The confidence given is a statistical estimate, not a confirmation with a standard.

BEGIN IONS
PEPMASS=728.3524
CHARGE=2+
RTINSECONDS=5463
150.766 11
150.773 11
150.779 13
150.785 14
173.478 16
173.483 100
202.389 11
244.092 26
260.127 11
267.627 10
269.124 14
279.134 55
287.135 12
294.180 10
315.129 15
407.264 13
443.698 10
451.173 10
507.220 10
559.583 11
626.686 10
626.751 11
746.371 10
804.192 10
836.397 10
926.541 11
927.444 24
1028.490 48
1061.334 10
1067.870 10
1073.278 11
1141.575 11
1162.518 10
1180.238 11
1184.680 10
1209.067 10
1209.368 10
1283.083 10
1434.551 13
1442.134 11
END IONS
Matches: {"ADGALTC(+57.02)C(+57.02)SLLFK": "99%"}
Modified residues: carbamidomethylation on C7 and carbamidomethylation on C8
Formula: C62H102N16O20S2
Precursor error: +0.3 ppm
Backbone bonds with an ion: 6 of 12
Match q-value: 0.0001
Source protein: Uncharacterized protein (CHLRE_12g547150v5, A0A2K3D6H0)
Taxon: Chlamydomonas reinhardtii
Observed mass: 1454.690 Da
Marked peaks:
1028.490 y(8)
244.092 b(3)
927.444 y(7)
315.129 b(4)
407.264 y(3)
287.135 a(4)
1141.575 y(9)
294.180 y(2)
1162.518 b(11)

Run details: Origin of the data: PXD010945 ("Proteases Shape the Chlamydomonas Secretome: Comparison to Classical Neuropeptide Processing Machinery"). Derived from Chlamydomonas reinhardtii. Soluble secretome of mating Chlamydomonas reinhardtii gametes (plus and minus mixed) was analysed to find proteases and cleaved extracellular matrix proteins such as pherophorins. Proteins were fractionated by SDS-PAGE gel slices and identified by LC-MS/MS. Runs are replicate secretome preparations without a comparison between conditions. The sample: material: soluble secretome of mating gametes; extract: SDS-PAGE gel slice, tryptic digest. Peptides were produced with trypsin as the protease. Acquired on Orbitrap Fusion with HCD.